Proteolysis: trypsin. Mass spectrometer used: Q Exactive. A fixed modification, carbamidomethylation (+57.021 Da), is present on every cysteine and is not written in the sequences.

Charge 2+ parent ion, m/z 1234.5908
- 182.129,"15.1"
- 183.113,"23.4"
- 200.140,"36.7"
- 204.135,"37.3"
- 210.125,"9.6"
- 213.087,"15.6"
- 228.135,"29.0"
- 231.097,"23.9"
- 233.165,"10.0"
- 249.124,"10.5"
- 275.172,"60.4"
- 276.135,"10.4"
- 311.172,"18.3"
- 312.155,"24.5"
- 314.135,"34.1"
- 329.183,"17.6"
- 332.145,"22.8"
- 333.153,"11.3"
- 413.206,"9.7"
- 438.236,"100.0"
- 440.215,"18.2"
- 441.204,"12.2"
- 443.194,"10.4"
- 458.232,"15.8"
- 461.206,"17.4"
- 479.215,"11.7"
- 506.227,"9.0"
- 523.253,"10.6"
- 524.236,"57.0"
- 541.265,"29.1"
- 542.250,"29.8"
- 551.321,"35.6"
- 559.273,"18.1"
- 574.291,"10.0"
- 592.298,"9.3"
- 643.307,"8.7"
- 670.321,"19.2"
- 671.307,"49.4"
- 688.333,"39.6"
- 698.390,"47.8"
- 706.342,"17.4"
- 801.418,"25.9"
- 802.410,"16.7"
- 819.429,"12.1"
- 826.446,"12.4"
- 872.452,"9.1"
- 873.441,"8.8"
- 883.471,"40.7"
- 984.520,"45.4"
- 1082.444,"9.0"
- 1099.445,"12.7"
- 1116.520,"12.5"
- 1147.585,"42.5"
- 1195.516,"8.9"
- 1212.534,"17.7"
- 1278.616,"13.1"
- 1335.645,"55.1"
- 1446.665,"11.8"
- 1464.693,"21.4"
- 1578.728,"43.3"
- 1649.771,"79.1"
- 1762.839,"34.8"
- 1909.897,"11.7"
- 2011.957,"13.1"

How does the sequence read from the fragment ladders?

The uncharged mass of the precursor at m/z 1234.5908 (2+) is 2467.167 Da.

Take water plus a proton (19.018) as the start and read the y series from the C-terminus:
y2 204.135: +185.117 = a gap that may be G + K (this step gives no order)
y3 275.172: +71.037 = A
y4 438.236: +163.064 = Y
y5 551.321: +113.085 = L/I
y6 698.390: +147.069 = F
y7 826.446: +128.056 = Q
y8 883.471: +57.025 = G
y9 984.520: +101.049 = T
y10 1147.585: +163.065 = Y
y11 1278.616: +131.031 = M
y12 1335.645: +57.029 = G
y13 1464.693: +129.048 = E
y14 1578.728: +114.035 = N
y15 1649.771: +71.043 = A
y16 1762.839: +113.068 = L/I
What remains between the final y ion and the whole peptide (MH+)? 705.34 = an unread stretch

b ladder, read from the N-terminal end, beginning with a proton (1.007):
b2 228.135: +227.128 = a gap that may be A + R, or L/I + N, or Q + V (this step gives no order)
b3 329.183: +101.048 = T
b4 458.232: +129.049 = E
b5 559.273: +101.041 = T
b6 706.342: +147.069 = F
b7 819.429: +113.087 = L/I

The steps fix [227.128 Da]TETFLANEGMYTGQFLYA[185.117 Da], where a mass stands for residues that they leave open. Mass does not tell L from I, so L stands for either.

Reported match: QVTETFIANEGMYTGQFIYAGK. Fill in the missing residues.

QV accounts for the 227.128 gap (calc. 227.127).
GK accounts for the 185.117 gap (calc. 185.116).
Total: 2467.173 Da calculated, 2467.167 Da from the precursor.

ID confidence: 99%
Peak annotations: y4 438.24, y15 1649.77, y3 275.17, y12 1335.65, y6 698.39, y9 984.52, y14 1578.73, y10 1147.59, y8 883.47, b6-H2O 688.33, y2 204.14, a2 200.14, y5 551.32, y16 1762.84, TET-H2O internal 314.14, b5-NH3 542.25, b5-H2O 541.27, b2 228.14, b7-H2O 801.42, b3-NH3 312.16, TE internal 231.10, TET internal 332.15, y13 1464.69, b3-H2O 311.17, b4-H2O 440.22, b5 559.27, b3 329.18, b6 706.34, b7-NH3 802.41, b4 458.23, TE-H2O internal 213.09, y11 1278.62, b10-NH3 1116.52, y7 826.45, b4-NH3 441.20, b7 819.43, y13-H2O 1446.67, TETF internal 479.22, TF internal 249.12, QF internal 276.14, b2-H2O 210.13, b8-H2O 872.45, b8-NH3 873.44